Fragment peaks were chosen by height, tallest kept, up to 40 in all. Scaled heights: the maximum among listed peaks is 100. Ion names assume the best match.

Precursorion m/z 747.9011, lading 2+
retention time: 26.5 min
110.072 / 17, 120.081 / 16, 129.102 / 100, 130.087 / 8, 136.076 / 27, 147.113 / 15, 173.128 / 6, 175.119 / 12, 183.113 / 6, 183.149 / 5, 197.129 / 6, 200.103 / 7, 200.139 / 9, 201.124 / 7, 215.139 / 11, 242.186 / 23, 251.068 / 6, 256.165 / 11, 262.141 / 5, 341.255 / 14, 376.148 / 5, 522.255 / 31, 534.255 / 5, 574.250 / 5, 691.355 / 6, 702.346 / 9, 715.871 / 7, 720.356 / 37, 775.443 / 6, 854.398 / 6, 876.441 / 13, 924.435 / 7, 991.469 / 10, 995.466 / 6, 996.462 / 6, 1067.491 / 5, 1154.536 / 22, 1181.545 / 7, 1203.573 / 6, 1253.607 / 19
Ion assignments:
y1-H2O	129.102
y1-NH3	130.087
Y immonium	136.076
y1	147.113
int. VP	197.129
b2	242.186
y2	262.141
b3	341.255
int. PYD	376.148
y4	522.255
int. PTPYD	574.250
y12^2	691.355
y6-H2O	702.346
y6	720.356
y8	876.441
y9	991.469
y10	1154.536
y11	1253.607
Sequence: LKVYDGVPTPYDK (probable, 90%)
PTMs: none | Theoretical neutral mass: 1493.7766 Da | Explained intensity: 67% | Bonds covered: 9 of 12 | Stretches of unproven order: G6-V7, P8-T9, P10-Y11

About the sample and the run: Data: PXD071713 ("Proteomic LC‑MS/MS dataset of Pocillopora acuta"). The sample comes from Pocillopora acuta. The proteins underwent trypsin digestion. Recorded with HCD fragmentation (instrument: Q Exactive HF).